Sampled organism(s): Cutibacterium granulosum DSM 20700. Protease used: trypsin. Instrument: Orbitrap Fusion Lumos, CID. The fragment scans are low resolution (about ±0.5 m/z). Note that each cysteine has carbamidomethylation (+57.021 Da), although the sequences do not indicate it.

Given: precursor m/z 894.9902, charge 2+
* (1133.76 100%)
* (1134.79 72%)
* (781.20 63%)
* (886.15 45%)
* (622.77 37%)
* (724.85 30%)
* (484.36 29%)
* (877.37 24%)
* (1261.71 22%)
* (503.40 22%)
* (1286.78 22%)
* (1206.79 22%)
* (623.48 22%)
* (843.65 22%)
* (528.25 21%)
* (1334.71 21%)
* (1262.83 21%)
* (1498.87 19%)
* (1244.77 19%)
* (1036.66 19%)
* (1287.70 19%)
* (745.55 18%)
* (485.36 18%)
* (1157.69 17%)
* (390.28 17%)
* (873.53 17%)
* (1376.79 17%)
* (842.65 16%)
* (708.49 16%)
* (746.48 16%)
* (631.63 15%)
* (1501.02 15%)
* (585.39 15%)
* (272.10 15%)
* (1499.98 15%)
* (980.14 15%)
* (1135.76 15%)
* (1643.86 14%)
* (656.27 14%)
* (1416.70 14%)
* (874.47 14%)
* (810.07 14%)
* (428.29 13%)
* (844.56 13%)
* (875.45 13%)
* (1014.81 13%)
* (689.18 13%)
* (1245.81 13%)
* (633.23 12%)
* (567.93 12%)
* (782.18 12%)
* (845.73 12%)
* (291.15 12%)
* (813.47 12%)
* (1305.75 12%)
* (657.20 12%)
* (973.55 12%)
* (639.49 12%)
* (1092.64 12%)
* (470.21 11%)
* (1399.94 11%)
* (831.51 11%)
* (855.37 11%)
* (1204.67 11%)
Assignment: VELADQPYKLELVGSK
Probability: 0.99
Molecular formula: C81H133N19O26 | Calculated mass: 1787.9669 Da | Mass error: -0.6 ppm | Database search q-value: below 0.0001 | Protein match: Threonine--tRNA ligase (thrS, A0A9X5LV16) | Measured neutral mass: 1787.966 Da | Order not fixed by the main ion series: V1-E2, G14-K16
Annotation:
y10	1133.76
y10 isotope	1134.79
y14²⁺	781.20
prec-H2O²⁺	886.15
y13²⁺	724.85
y11	1261.71
y5	503.40
b11	1286.78
b5	528.25
y11 isotope	1262.83
b13	1498.87
y11-NH3	1244.77
y9	1036.66
b11 isotope	1287.70
y7	745.55
b10	1157.69
y4	390.28
y8	873.53
y12	1376.79
y11²⁺	631.63
b13 isotope	1499.98
b6	656.27
y12²⁺	689.18
y11-NH3 isotope	1245.81
y3	291.15
b12	1399.94